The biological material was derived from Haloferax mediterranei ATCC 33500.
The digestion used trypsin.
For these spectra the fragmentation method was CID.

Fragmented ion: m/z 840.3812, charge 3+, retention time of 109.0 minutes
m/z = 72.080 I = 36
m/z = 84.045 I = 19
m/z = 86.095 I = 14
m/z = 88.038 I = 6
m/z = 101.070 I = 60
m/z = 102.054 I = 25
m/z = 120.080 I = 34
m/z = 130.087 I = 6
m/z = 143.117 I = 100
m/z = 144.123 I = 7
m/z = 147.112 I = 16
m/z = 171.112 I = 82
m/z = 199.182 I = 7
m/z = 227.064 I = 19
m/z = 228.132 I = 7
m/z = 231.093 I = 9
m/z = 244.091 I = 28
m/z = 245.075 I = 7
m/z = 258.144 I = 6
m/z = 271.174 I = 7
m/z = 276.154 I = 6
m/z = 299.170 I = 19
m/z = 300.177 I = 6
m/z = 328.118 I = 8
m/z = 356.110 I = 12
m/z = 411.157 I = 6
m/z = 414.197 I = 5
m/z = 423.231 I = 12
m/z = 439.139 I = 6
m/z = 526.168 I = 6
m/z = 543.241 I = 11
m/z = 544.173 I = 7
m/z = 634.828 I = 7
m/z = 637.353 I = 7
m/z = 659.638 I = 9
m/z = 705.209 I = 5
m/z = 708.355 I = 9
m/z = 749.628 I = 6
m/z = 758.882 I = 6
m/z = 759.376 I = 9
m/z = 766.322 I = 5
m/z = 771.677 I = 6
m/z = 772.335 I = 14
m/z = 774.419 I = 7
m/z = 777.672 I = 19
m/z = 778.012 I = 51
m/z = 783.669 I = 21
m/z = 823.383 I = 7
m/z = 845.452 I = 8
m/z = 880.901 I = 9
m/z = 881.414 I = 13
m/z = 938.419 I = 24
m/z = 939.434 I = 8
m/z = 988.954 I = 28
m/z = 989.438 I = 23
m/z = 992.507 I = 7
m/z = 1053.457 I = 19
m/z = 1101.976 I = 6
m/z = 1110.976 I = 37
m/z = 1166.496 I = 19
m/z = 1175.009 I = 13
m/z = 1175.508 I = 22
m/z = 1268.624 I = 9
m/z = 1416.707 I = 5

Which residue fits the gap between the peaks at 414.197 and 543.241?
Here the gap is 129.044, a match for glutamate (E) with its residue mass of 129.043.

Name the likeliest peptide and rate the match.
1. AVQDETDDETFFEFAHTLFEK - 0.99

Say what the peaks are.
Imm-V 72.080
Imm-E-H2O 84.045
Imm-L/I 86.095
Imm-D 88.038
Imm-Q 101.070
Imm-E 102.054
Imm-F 120.080
y1-NH3 130.087
a2 143.117
y1 147.112
b2 171.112
internal-DE-H2O 227.064
internal-VQ 228.132
internal-QD 244.091
internal-DE 245.075
y2-H2O 258.144
a3 271.174
y2 276.154
b3 299.170
b4 414.197
y3 423.231
b5 543.241
y10++ 634.828
y5 637.353
y11++ 708.355
y12++ 758.882
y6 774.419
y13++ 823.383
y7 845.452
y14++ 880.901
y15++ 938.419
y16++ 988.954
y8 992.507
y17++ 1053.457
y18-H2O++ 1101.976
y18++ 1110.976
y19-NH3++ 1166.496
y19++ 1175.009
y19++ M+1 1175.508
y10 1268.624

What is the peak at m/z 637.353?
The ion y5 gives the peak at m/z 637.353; it corresponds to the last 5 residues (TLFEK), charge 1+.

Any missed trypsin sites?
No missed sites.

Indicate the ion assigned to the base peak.
m/z 143.117, ion a2, the first 2 residues (AV), charge 1+, minus CO.